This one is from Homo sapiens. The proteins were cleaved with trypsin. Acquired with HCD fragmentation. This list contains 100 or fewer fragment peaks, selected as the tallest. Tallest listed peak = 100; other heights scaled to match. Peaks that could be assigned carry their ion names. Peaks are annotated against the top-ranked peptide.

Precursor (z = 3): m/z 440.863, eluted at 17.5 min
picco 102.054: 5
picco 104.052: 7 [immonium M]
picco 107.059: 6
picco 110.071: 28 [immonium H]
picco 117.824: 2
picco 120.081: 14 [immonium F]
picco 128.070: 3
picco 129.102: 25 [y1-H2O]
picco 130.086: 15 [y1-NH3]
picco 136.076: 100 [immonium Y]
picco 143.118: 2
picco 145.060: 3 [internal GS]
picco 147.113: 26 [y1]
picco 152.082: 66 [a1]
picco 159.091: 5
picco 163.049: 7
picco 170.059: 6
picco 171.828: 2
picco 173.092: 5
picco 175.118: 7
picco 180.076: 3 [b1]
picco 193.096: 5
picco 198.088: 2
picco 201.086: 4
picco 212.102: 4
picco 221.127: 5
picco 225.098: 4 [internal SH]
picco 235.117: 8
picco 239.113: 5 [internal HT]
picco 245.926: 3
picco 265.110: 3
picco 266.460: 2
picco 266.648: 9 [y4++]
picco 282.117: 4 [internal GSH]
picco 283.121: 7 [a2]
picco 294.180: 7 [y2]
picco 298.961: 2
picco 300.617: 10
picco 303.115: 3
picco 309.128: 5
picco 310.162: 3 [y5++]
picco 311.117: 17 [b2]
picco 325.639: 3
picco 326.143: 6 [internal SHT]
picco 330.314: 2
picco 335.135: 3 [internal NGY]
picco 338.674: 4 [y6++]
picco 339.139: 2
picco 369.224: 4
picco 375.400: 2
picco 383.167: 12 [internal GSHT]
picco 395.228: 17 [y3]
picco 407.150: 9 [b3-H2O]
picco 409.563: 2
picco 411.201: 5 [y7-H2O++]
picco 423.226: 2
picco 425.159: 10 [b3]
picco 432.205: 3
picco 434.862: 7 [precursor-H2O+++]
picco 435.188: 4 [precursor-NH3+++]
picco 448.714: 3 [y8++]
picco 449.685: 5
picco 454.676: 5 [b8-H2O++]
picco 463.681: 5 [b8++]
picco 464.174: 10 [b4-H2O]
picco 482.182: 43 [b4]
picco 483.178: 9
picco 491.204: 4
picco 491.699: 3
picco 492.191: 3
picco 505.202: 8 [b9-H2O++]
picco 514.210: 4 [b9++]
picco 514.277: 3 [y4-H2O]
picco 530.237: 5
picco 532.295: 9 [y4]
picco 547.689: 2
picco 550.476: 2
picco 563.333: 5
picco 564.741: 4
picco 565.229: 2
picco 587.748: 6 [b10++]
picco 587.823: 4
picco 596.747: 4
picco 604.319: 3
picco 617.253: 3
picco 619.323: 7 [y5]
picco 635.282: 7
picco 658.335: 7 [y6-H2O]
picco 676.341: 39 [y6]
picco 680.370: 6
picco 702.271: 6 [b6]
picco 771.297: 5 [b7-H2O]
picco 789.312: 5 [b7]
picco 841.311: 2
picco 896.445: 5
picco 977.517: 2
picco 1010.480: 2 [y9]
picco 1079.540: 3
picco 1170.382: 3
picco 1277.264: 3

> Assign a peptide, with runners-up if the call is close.
[Acetyl]-HMNGYGSHTFK (confidence 0.99)

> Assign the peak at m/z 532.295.
Peak at m/z 532.295, assigned y4: the last 4 residues (HTFK), charge 1+.

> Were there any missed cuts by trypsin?
It has none.